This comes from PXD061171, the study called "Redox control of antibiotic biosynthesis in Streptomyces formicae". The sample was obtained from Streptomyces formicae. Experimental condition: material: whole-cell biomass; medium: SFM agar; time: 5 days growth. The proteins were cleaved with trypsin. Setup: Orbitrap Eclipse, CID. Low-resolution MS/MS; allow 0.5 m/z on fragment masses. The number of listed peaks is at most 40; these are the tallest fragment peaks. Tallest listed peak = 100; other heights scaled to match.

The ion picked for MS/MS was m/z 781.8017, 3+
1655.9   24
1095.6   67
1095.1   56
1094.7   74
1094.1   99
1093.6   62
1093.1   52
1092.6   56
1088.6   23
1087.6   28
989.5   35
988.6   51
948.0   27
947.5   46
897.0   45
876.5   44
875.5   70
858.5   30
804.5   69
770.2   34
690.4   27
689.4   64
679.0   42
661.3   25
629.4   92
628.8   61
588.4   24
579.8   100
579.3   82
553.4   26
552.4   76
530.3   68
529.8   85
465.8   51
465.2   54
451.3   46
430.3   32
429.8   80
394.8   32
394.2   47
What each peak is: 451.3: y1, 529.8: b8²⁺, 552.4: y2, 553.4: y2 iso1, 579.8: b9²⁺, 588.4: b3, 628.8: b10²⁺, 689.4: y3, 690.4: y3 iso1, 804.5: y4, 858.5: b6 or y5-NH3, 875.5: y5, 876.5: y5 iso1, 897.0: b15²⁺, 947.5: b16²⁺, 988.6: y6, 989.5: y6 iso1, 1087.6: y7, 1088.6: y7 iso1
Candidate peptides:
- (tmtpro)-ALVQAAAEVVVLADHTK(tmtpro) | 99%
Cleavages seen: 10 of 16 | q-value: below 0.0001 | Order not fixed by the main ion series: A1-V3, Q4-E8